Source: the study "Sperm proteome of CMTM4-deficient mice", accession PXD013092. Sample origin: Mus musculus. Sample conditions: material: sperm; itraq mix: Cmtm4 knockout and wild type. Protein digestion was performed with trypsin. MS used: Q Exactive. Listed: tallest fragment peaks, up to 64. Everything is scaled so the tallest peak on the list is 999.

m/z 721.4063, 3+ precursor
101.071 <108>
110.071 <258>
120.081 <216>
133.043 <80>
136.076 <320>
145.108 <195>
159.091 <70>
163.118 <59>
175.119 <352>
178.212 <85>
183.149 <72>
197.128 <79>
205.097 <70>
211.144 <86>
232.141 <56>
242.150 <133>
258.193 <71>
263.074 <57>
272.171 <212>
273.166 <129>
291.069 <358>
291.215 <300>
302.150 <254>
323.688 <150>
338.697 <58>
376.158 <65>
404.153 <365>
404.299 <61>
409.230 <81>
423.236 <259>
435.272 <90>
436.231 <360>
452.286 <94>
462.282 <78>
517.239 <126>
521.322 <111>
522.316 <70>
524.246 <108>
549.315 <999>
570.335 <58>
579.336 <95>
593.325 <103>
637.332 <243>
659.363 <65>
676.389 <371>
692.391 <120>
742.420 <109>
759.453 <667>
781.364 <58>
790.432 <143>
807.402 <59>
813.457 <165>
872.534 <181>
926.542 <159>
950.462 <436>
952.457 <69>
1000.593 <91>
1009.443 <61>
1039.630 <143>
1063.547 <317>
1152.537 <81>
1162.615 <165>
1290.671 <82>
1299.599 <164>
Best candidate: [iTRAQ4plex]-QYIPLIQVIC[Carbamidomethyl]NPGLHPR, probability 0.99
Modified residues: an iTRAQ 4-plex tag on the N-terminus and carbamidomethylation on C10 | Calculated monoisotopic mass: 2161.1952 Da | Error: +0.9 ppm | Matched intensity: 61% | Bonds covered: 15 of 16 | Protein match: Dynein axonemal heavy chain 7 (Dnah7c, A0A087WR13) | Species: Mus musculus
Annotation: y1 = 175.119, y2 = 272.171, y3 = 409.230, y4 = 522.316, y5 = 579.336, y6 = 676.389, y6²⁺ = 338.697, y7 = 790.432, y8 = 950.462, y9 = 1063.547, y10 = 1162.615, y11 = 1290.671, b1 = 273.166, b2 = 436.231, b3 = 549.315, b5 = 759.453, b6 = 872.534, b7 = 1000.593, y6-NH3 = 659.363, y11-NH3²⁺ = 637.332, b5-NH3 = 742.420, a3 = 521.322, int. IP-CO = 183.149, int. IP = 211.144, int. IQ = 242.150, int. PLIQ = 452.286, Imm-Q = 101.071, Imm-H = 110.071, Imm-C(cam) = 133.043, Imm-Y = 136.076, cleaved tag = 145.108